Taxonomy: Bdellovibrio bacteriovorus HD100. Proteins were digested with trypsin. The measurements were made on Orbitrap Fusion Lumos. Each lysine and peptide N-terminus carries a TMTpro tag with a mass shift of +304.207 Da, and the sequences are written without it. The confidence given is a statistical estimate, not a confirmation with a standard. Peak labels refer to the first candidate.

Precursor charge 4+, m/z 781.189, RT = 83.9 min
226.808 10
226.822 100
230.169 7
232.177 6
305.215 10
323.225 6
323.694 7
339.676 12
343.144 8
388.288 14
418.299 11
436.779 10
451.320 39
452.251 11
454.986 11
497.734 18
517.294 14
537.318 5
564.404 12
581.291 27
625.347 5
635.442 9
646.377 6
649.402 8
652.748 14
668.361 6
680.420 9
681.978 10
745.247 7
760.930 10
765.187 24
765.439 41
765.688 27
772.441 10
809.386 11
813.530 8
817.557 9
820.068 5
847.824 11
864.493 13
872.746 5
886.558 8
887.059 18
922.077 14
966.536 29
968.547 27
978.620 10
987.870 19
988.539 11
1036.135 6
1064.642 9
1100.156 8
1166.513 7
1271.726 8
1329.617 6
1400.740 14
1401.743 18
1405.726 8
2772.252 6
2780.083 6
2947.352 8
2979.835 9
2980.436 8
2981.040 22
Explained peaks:
whole tag 305.215
b1 452.251
y6+++ 454.986
b2-CH4SO 517.294
b2 581.291
y11+++ 652.748
y6++ 681.978
precursor-CH4SO++++ 765.187
precursor-CH4SO++++ iso1 765.439
precursor-CH4SO++++ iso2 765.688
b4 809.386
y4 817.557
y17+++ 847.824
y9++ 886.558
y10++ 922.077
y11++ 978.620
y12++ 1036.135
y13++ 1064.642
y14++ 1100.156
b8 1166.513
Interpretation: M(+15.99)EPMNAGDLAFFDKIPLKR (prob. 50%); else M(+15.99)EPMNAGDIAFFDKIPLKR (prob. 50%)
The sequence fits with Ile and with Leu.
Measured neutral mass: 3120.727 Da